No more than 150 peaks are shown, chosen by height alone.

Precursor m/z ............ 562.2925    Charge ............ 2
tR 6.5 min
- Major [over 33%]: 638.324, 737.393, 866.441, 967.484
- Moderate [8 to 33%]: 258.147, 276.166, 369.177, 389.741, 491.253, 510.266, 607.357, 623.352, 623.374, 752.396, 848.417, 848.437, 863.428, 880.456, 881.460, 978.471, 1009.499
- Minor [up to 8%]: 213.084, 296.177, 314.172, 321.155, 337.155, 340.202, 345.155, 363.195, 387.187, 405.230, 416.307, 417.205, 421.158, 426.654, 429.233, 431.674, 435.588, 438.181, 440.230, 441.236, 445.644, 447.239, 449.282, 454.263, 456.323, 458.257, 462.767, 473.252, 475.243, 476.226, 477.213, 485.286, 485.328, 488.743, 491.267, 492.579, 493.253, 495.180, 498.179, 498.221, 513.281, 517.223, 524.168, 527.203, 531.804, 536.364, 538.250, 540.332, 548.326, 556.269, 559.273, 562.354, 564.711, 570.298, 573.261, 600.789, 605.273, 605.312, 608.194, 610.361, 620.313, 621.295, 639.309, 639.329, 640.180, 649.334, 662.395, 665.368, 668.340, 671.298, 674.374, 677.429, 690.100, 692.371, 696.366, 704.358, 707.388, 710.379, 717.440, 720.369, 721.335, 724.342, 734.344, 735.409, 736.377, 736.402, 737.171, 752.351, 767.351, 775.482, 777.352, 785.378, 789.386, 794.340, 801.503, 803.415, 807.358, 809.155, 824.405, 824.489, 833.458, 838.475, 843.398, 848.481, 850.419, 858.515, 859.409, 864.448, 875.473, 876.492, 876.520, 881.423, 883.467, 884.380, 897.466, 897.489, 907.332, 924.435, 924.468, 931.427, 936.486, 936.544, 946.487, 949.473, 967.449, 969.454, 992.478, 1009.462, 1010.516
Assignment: (cam)-VTEVFSQTR - moderate
Neutral mass: 1122.570 Da
Fragment annotation: 258.147 = b2, 276.166 = y2, 369.177 = b3-H2O, 387.187 = b3, 473.252 = y4-H2O, 475.243 = y8-H2O(2+), 491.253 = y4, 620.313 = y5-H2O, 621.295 = y5-NH3, 638.324 = y5, 639.329 = y5 M+1, 720.369 = b6, 737.393 = y6, 848.417 = b7, 866.441 = y7, 949.473 = b8, 967.484 = y8

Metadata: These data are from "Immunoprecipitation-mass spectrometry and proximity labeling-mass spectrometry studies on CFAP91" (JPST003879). Origin (species): Mus musculus. Proteolysis was carried out with trypsin.